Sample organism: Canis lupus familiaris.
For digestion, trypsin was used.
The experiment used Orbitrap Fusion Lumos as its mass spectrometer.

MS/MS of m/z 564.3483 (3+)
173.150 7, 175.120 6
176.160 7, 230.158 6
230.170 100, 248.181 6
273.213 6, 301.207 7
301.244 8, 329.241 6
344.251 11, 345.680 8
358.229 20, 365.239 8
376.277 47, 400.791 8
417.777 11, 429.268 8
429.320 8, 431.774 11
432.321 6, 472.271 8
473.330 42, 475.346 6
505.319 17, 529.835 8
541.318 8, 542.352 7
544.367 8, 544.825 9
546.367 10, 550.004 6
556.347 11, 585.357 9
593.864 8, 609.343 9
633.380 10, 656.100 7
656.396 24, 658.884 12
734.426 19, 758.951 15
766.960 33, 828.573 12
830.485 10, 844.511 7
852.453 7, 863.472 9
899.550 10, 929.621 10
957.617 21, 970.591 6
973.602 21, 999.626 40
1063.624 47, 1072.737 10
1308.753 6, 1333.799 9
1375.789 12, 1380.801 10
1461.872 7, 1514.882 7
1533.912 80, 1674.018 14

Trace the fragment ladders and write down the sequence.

Precursor (3+) at m/z 564.3483: neutral mass 1690.023 Da.

Start at 19.018 (water plus a proton) and follow the y series from the C-terminus:
y1 376.277: +357.259 = K(+229.16)
y2 505.319: +129.042 = E
y3 633.380: +128.061 = Q
y4 734.426: +101.046 = T
y5 863.472: +129.046 = E
From the last y ion up to MH+: 827.56 = a gap, left open

b ions, from the N-terminus, starting at a proton (1.007):
b1 358.229: +357.222 = Q with the terminal +229.16
b3 828.573: +470.344 = a gap (could be K(+229.16) + L/I, in either order)
b4 957.617: +129.044 = E

So far the sequence reads [+229.1629]-Q[470.344]ETQEK[+229.1629], with masses in place of the unread parts.

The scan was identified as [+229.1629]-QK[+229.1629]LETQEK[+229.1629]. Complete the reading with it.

K[+229.1629]L weighs 470.342, for the gap of 470.344.
The whole peptide comes to 1690.023 Da, against 1690.023 measured.

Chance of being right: 99%
Fragment assignments: 230.170 cleaved tag; 376.277 y(1)+; 957.617 b(4)+; 358.229 b(1)+; 734.426 y(4)+; 505.319 y(2)+; 828.573 b(3)+; 633.380 y(3)+; 929.621 a(4)+; 863.472 y(5)+; 585.357 b(6)-NH3++; 529.835 b(5)++; 593.864 b(6)++